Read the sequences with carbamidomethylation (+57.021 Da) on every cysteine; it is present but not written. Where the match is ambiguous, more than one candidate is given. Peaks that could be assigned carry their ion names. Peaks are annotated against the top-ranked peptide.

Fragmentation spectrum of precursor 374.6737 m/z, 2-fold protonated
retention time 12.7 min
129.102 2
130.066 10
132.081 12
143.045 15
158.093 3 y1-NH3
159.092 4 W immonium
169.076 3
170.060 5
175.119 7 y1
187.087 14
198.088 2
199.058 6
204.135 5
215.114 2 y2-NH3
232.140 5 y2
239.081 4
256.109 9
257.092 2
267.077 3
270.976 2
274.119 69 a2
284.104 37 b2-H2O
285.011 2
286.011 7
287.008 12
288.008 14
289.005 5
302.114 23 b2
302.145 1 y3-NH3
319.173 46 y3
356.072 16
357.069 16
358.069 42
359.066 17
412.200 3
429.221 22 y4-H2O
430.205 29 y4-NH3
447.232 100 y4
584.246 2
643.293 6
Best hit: DWQSGR
Est. probability: 95%
Other candidates: none
Modifications: none
Monoisotopic mass: 747.3300 Da
Bonds covered: 4 of 5
From protein: Filamin-A (FLNA, P21333)
Species: Homo sapiens
Observed mass: 747.333 Da

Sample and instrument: The sample comes from Homo sapiens. The digestion used trypsin. Spectra were acquired by HCD fragmentation.